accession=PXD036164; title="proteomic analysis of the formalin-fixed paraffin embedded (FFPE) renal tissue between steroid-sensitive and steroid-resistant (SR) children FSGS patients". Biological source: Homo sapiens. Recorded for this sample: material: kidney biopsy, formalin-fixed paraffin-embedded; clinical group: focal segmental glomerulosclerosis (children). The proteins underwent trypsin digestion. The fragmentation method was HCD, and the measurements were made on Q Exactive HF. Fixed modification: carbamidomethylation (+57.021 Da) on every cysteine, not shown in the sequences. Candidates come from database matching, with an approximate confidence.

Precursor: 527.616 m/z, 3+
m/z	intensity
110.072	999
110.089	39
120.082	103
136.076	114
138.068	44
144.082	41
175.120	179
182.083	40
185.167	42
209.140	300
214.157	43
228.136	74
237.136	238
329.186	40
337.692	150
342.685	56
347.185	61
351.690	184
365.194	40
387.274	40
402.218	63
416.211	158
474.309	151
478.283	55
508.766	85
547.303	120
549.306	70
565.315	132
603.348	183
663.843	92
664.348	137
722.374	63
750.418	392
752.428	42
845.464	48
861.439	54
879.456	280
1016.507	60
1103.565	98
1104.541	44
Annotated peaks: y1 +R = 175.120, y3 +LV = 387.274, y4 +S = 474.309, y5 +E = 603.348, y6 +F = 750.418, y7 +E = 879.456, y8 +H = 1016.507, y8++ = 508.766, y9 +S = 1103.565, y12++ +VQL = 722.374, b2 +HV = 237.136, b3 +Q = 365.194, b4 +L = 478.283, b5 +S = 565.315, b6++ +H = 351.690, b7++ +E = 416.211, y7-H2O = 861.439, y11-H2O++ = 663.843, y11-NH3++ = 664.348, b3-H2O = 347.185, b5-H2O = 547.303, b6-H2O++ = 342.685, a2 = 209.140, internal VQ = 228.136, internal QLS = 329.186, imm(H) = 110.072, imm(F) = 120.082
Plausible peptides:
1. HVQLSHEFESLVR: secure, 99%
Modified residues: none
Chemical formula: C70H109N21O21
Theoretical neutral mass: 1579.8107 Da
Intensity explained: 85%
Cleavages seen: 11 of 12
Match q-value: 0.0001
Protein match: Aromatic-L-amino-acid decarboxylase (DDC, P20711)
Organism: Homo sapiens